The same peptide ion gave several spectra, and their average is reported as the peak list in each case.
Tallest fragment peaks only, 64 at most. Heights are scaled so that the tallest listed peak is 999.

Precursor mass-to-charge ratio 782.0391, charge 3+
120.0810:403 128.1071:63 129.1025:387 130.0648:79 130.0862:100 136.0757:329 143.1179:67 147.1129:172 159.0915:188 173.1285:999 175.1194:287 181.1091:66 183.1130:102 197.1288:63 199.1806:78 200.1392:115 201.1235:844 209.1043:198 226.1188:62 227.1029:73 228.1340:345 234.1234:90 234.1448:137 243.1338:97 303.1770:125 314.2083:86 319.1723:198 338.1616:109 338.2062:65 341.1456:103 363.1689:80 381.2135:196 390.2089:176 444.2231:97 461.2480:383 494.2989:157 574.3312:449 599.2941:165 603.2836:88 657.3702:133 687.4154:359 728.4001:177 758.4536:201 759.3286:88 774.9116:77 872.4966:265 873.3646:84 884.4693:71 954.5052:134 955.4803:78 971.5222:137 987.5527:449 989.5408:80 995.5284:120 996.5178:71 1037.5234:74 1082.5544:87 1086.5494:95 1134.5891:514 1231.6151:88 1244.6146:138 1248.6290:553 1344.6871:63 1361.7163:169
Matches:
1. HAFSK[+27.9949]C[+57.0215]GGNLGTDGSVAYLFSK [uncertain]
2. HAFS[+27.9949]KC[+57.0215]GGNLGTDGSVAYLFSK [uncertain]
Species: Escherichia coli
Labelled peaks (first sequence):
- 147.1129: y1
- 234.1448: y2
- 381.2135: y3
- 494.2989: y4
- 657.3702: y5
- 728.4001: y6
- 971.5222: y9
- 1086.5494: y10
- 1244.6146: y12
- 209.1043: b2
- 599.2941: b5
- 759.3286: b6
- 873.3646: b8
- 129.1025: y1-H2O
- 130.0862: y1-NH3
- 954.5052: y9-NH3
- 338.1616: b3-H2O
- 181.1091: a2
- 120.0810: imm. F
- 136.0757: imm. Y

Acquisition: Source species: Escherichia coli. Acquired with HCD fragmentation.